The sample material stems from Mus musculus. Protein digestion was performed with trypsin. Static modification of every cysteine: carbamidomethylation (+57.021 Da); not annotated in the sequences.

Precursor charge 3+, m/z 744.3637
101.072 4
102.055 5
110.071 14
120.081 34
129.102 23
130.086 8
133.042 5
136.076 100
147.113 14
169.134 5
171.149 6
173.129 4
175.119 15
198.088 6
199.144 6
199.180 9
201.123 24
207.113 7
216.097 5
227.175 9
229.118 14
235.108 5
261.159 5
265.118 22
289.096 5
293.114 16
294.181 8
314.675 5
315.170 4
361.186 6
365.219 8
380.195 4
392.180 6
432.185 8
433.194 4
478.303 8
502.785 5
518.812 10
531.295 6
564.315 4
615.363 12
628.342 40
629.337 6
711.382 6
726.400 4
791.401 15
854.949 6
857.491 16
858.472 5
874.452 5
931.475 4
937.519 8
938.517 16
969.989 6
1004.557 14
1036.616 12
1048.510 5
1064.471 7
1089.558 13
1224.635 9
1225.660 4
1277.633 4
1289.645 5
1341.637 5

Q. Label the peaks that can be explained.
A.
147.113  y1
294.181  y2
365.219  y3
478.303  y4
615.363  y5
857.491  y7
1004.557  y8
502.785  y8++
1224.635  y10
854.949  y15++
969.989  y17++
293.114  b2
1064.471  b10
129.102  y1-H2O
130.086  y1-NH3
726.400  y6-H2O
265.118  a2
261.159  internal FL
380.195  internal LEH
102.055  imm(E)
110.071  imm(H)
120.081  imm(F)
136.076  imm(Y)

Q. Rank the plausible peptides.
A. YETEKNNGAGYFLEHLAFK - 99%

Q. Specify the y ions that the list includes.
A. y1, y2, y3, y4, y5, y7, y8, y10, y15 and y17.

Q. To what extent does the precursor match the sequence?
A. Taking 744.3638 as the calculated m/z, the error equals -0.1 ppm.

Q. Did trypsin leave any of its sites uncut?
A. Missed after K5; count 1.